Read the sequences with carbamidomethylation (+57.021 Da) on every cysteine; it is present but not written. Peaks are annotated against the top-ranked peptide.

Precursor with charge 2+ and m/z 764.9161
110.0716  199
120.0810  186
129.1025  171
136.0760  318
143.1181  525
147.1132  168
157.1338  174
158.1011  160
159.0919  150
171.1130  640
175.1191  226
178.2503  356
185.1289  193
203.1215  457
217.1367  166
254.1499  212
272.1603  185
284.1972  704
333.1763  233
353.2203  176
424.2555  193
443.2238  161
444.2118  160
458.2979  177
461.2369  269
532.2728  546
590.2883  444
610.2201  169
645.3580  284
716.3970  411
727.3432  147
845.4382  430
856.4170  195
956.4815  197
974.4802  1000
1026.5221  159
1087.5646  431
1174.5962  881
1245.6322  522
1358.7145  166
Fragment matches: 147.1132 -> y1, 333.1763 -> y3, 461.2369 -> y4, 532.2728 -> y5, 645.3580 -> y6, 716.3970 -> y7, 845.4382 -> y8, 974.4802 -> y9, 1087.5646 -> y10, 1174.5962 -> y11, 1245.6322 -> y12, 1358.7145 -> y13, 171.1130 -> b2, 284.1972 -> b3, 129.1025 -> y1-H2O, 443.2238 -> y4-H2O, 444.2118 -> y4-NH3, 424.2555 -> b5-H2O, 143.1181 -> a2, 157.1338 -> internal-LA-CO, 185.1289 -> internal-LA, 254.1499 -> internal-LAS-H2O, 272.1603 -> internal-LAS
Peptide matches: {"AVLASIEEALAQGEK": 0.99}
Modified residues: none
Calculated mass: 1527.8144 Da
Precursor mass error: +2.1 ppm
Explained intensity: 69%
Bond coverage: 12 of 14
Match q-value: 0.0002
Precursor neutral mass: 1527.818 Da
Termini: one end was not made by the enzyme
Stretches of unproven order: A1-V2, G13-E14

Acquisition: Organism(s): Moorella thermoacetica ATCC 39073. Sample details: strain: ATCC 39073. Digestion was done with trypsin. Recorded with HCD fragmentation (instrument: Orbitrap Fusion Lumos).